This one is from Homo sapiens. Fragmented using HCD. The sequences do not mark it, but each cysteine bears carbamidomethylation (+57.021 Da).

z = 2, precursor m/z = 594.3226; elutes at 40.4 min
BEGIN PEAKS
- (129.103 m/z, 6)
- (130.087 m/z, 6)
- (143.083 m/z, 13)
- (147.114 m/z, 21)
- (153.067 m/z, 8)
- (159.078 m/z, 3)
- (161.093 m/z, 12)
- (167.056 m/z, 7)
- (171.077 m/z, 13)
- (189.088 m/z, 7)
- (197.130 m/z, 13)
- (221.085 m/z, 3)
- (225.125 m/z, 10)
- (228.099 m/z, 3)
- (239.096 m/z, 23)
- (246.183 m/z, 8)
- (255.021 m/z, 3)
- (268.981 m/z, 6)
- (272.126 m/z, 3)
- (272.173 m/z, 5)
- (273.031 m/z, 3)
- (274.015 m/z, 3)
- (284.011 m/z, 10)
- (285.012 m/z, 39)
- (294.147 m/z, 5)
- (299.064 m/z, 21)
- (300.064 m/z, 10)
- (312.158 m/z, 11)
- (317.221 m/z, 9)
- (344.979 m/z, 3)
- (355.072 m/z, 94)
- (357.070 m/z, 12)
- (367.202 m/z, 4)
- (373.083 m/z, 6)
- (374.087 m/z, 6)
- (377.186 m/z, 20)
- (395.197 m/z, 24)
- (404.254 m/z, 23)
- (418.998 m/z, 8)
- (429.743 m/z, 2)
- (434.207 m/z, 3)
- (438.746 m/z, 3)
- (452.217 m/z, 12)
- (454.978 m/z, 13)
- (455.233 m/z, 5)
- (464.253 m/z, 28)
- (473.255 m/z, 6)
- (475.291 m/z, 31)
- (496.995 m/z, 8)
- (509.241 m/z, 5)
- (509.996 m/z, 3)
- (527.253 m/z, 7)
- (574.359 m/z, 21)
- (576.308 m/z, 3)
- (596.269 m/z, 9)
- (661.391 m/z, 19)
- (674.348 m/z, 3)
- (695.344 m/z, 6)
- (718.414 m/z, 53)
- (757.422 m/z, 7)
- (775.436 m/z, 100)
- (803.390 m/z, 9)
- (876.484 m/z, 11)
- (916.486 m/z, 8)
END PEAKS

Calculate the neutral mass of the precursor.
Neutral mass = 2 × (m/z − 1.00728) = 1186.631 Da.

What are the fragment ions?
- y1 +K, 147.11
- y2 +V, 246.18
- y3 +A, 317.22
- y4 +S, 404.25
- y5 +A, 475.29
- y6 +V, 574.36
- y7 +S, 661.39
- y8 +G, 718.41
- y9 +G, 775.44
- y10 +T, 876.48
- y10(2+), 438.75
- b2 +(-17.03)-QL, 225.13
- b3 +S, 312.16
- b6 +TGG, 527.25
- y1-18, 129.10
- y1-17, 130.09
- y9-18, 757.42
- y10-18(2+), 429.74
- y11-18(2+), 473.26
- b3-18, 294.15
- b4-18, 395.20
- b5-18, 452.22
- b6-18, 509.24
- b7-18, 596.27
- b8-18, 695.34
- a2, 197.13
- int TG, 159.08
- int ST-28, 161.09
- int ST-18, 171.08
- int ST, 189.09

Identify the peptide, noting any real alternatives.
#1 (-17.03)-QLSTGGSVASAVK (0.99)

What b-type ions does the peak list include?
b2, b3 and b6.

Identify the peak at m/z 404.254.
The peak at m/z 404.254 comes from y4, that is, the last 4 residues (SAVK), charge 1+.

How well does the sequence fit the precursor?
A theoretical m/z of 594.3170 puts the error at +9.5 ppm.

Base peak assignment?
m/z: 775.436 | Ion: y9 | Description: the last 9 residues (GGSVASAVK), charge 1+